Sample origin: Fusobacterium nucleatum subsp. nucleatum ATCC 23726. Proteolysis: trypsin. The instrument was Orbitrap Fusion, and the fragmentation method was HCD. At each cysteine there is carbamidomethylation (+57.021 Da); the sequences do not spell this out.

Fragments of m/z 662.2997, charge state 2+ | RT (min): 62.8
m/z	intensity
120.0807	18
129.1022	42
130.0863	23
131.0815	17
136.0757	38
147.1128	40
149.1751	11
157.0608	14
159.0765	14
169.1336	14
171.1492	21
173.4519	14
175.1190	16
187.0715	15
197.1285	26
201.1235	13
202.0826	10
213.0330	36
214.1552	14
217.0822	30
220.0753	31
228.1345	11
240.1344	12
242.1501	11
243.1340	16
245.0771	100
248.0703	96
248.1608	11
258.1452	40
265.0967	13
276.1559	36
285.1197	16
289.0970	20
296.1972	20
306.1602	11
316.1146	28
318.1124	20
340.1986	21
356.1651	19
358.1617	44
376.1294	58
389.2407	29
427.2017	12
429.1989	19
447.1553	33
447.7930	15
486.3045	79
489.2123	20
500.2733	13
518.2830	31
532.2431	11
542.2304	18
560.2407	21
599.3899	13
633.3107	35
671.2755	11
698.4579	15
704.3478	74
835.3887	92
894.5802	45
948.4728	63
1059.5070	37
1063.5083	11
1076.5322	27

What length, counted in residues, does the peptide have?
Its length is 11 residues.

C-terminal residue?
Lysine, written K.

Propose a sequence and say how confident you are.
  SCQLMADEIEK, probability 0.99

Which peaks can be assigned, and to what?
y1-H2O at 129.1022, y1-NH3 at 130.0863, y1 at 147.1128, AD-CO internal at 159.0765, AD internal at 187.0715, QL-CO internal at 214.1552, DE-CO internal at 217.0822, a2 at 220.0753, QL internal at 242.1501, EI internal at 243.1340, DE internal at 245.0771, b2 at 248.0703, y2-H2O at 258.1452, y2 at 276.1559, CQ internal at 289.0970, ADE internal at 316.1146, MAD internal at 318.1124, DEI internal at 358.1617, b3 at 376.1294, y3 at 389.2407, ADEI internal at 429.1989, MADE internal at 447.1553, b4 at 489.2123, y4-H2O at 500.2733, y4 at 518.2830, y5 at 633.3107, y6 at 704.3478, y7 at 835.3887, y8 at 948.4728, y9-NH3 at 1059.5070, y9 at 1076.5322